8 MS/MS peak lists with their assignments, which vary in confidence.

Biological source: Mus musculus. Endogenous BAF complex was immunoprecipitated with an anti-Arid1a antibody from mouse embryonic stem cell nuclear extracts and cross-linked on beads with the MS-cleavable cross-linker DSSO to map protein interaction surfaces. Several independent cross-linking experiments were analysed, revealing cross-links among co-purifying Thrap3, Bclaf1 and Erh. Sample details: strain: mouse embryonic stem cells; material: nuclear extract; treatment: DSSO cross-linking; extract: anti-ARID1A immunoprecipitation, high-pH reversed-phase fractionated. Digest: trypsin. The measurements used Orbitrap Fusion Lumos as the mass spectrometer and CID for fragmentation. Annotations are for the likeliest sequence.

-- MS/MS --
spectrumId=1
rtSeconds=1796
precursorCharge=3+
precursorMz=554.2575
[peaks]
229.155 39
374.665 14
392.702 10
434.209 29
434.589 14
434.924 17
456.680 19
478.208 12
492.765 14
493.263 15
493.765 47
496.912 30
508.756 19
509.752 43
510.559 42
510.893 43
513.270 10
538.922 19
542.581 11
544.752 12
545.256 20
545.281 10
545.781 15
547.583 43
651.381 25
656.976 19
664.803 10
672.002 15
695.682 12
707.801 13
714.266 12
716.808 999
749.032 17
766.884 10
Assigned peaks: no assignments
Suggested sequence: not identified

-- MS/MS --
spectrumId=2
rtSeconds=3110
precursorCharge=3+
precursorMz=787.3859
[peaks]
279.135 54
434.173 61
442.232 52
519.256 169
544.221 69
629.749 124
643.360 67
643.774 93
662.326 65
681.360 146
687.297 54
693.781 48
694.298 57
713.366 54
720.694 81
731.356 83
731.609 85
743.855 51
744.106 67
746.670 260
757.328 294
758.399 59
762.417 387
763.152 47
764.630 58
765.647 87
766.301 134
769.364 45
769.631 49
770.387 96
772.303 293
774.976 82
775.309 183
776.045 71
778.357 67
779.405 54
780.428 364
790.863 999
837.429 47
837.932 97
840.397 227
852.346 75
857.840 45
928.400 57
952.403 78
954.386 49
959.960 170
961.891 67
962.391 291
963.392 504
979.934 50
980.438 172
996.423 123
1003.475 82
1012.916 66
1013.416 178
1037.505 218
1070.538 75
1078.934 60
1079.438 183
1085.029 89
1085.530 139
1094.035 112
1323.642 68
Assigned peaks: y15++ at 790.863, b9-H2O at 762.417, b9 at 780.428, y16++ at 840.397, y10 at 1037.505, y19++ at 959.960, y10++ at 519.256, b8 at 681.360, y20++ at 1003.475, b22++ at 1070.538, internal-PGNQM[Oxidation] at 544.221, b14 at 1323.642, y7 at 687.297, b5 at 442.232, b17++ at 837.429
Suggested sequence: SGPLSPAAVPGNQM[Oxidation]PPRPPSGQSD 0.80; or SGPLSPAAVP[Oxidation]GNQMPPRPPSGQSD 0.10

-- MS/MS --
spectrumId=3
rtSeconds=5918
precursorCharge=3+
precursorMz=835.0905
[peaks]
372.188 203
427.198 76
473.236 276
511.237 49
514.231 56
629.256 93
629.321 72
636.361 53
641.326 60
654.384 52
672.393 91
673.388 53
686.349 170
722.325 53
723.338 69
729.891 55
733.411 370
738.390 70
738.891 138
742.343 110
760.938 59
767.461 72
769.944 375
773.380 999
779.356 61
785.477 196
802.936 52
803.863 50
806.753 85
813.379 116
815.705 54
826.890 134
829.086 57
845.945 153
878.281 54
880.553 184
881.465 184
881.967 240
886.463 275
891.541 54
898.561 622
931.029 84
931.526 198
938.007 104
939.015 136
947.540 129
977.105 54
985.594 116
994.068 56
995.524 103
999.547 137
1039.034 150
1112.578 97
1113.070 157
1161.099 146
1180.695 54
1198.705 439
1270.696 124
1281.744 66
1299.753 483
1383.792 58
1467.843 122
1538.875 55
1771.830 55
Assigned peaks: y6 at 733.411, y15++ isotope at 881.967, y15++ at 881.465, y19++ isotope at 1113.070, y14++ at 845.945, y18++ at 1039.034, y20++ at 1161.099, y8 at 947.540, b8 at 813.379, b7 at 742.343, y16++ at 938.007, y17++ at 995.524, y19++ at 1112.578, b6 at 629.256, y21+++ at 806.753, b4 at 427.198, prec-H2O+++ at 829.086, b5 at 514.231, b13++ at 722.325, y5 at 636.361
Suggested sequence: [Formyl]-GPPFSDLASMQHFITLPHVQPR 0.85

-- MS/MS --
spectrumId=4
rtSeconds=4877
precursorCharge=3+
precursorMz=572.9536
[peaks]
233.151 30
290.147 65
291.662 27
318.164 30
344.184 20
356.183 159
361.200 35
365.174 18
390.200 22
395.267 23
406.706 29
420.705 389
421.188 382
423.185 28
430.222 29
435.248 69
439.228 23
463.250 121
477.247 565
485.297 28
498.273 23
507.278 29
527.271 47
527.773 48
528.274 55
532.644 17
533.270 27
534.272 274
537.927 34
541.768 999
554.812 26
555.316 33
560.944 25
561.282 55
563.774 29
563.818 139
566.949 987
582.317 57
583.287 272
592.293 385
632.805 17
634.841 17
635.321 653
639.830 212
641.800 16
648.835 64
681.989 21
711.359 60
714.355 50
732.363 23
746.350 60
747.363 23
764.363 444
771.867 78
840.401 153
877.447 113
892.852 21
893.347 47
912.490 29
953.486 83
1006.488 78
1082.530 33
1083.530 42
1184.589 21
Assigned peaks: b8++ at 541.768, prec-H2O+++ at 566.949, y5 at 635.321, b7++ at 477.247, y6 at 764.363, b6++ at 420.705, b9++ at 592.293, y3 at 421.188, y4 at 534.272, b9-H2O++ at 583.287, b10-H2O++ at 639.830, b5++ at 356.183, b6 at 840.401, y7 at 877.447, b7 at 953.486, b12++ at 771.867, y8 at 1006.488, b3 at 435.248, y2 at 290.147, b10++ at 648.835, b5 at 711.359, y6-H2O at 746.350, b4 at 582.317, b11++ at 714.355, b8 isotope at 1083.530, b8 at 1082.530, y5++ at 318.164, y7-H2O++ at 430.222, b4++ at 291.662, y7++ at 439.228, internal-LET at 344.184, y10-H2O++ at 632.805, y10++ at 641.800
Suggested sequence: [Formyl]-LRHFEELETIMDR 0.60

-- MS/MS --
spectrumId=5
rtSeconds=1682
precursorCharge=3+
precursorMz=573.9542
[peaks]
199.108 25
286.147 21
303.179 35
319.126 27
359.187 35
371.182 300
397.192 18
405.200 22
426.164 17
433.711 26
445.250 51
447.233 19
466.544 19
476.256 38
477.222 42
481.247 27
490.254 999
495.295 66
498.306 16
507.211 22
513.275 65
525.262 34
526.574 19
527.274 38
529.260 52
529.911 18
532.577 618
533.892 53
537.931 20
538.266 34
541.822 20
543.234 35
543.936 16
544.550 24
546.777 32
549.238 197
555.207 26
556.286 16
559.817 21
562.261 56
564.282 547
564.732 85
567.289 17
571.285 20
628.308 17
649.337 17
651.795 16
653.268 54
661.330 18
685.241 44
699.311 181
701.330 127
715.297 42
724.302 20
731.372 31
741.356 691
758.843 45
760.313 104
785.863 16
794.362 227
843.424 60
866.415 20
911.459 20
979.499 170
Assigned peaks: b11++ at 490.254, y7 at 741.356, y7++ at 371.182, b11 at 979.499, b12-NH3++ at 538.266, b12++ at 546.777, b11-H2O++ at 481.247, b10++ at 433.711, b9++ at 405.200, y5++ at 286.147, y9 at 911.459, y5 at 571.285, b10 at 866.415, y9-H2O++ at 447.233, y6 at 628.308
Suggested sequence: GARGEPGPSGLP[Oxidation]GPP[Oxidation]GER 0.35

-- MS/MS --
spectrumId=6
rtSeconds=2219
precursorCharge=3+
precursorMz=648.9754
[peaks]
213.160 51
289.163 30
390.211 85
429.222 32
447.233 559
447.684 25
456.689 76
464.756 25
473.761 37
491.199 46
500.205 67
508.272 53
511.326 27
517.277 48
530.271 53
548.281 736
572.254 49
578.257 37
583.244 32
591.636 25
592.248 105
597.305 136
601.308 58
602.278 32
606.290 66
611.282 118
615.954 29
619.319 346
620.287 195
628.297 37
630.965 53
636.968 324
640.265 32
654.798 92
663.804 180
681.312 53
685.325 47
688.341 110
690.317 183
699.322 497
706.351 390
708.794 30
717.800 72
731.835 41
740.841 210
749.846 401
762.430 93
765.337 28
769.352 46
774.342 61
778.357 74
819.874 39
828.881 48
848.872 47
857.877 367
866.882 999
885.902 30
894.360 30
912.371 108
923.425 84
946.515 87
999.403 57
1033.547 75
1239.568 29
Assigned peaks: no assignments
Suggested sequence: unassigned

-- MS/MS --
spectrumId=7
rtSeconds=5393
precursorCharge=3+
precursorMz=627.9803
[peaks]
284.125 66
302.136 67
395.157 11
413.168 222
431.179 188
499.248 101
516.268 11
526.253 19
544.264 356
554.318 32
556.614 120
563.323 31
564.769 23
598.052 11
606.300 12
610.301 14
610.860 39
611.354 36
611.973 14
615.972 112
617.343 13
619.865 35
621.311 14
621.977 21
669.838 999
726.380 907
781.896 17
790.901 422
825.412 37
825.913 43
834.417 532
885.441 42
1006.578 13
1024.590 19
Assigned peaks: y11++ at 669.838, y12++ at 726.380, y14++ at 834.417, y13++ at 790.901, b5 at 544.264, b4-H2O at 413.168, b4 at 431.179, y14+++ at 556.614, y8++ at 499.248, b3 at 302.136, b3-H2O at 284.125, y14-H2O++ isotope at 825.913, b8 at 885.441, y14-H2O++ at 825.412, y9++ at 564.769, prec-H2O+++ at 621.977, b5-H2O at 526.253, y13-H2O++ at 781.896, y10++ at 621.311, y5 at 617.343, a5 at 516.268
Suggested sequence: [Formyl]-SVSELPIMHQDWLNGK 0.85

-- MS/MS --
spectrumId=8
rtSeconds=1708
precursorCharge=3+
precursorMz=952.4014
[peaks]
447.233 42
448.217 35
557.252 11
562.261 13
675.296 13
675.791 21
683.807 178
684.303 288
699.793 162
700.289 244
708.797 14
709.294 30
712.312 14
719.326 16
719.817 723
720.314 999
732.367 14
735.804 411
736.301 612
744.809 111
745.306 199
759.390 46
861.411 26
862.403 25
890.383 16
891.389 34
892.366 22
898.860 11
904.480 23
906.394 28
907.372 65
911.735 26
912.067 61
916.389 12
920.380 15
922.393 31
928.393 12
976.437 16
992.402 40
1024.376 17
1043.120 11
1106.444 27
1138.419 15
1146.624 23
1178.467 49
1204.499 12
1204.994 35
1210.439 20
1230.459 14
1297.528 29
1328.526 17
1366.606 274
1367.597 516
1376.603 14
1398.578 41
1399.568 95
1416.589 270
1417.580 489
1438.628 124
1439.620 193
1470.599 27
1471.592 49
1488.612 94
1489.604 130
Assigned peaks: y12++ isotope at 720.314, y12++ at 719.817, b14-NH3++ at 736.301, y11 at 1367.597, b13 at 1417.580, b14-H2O++ at 735.804, y11++ at 684.303, b13-H2O++ at 700.289, b14++ isotope at 745.306, y12 isotope at 1439.620, b14 isotope at 1489.604, y12 at 1438.628, b14++ at 744.809, b13-H2O at 1399.568, b14 at 1488.612, b14-NH3 at 1471.592, b13++ at 709.294, b14-H2O at 1470.599, y11-NH3++ at 675.791, y9++ at 562.261, y11-H2O++ at 675.296, b8 at 916.389
Suggested sequence: IKEDGDEEGEGEEAEDEEQRGPELK with a potassium ion in place of a proton (+37.956 Da) (unlocalised) 0.25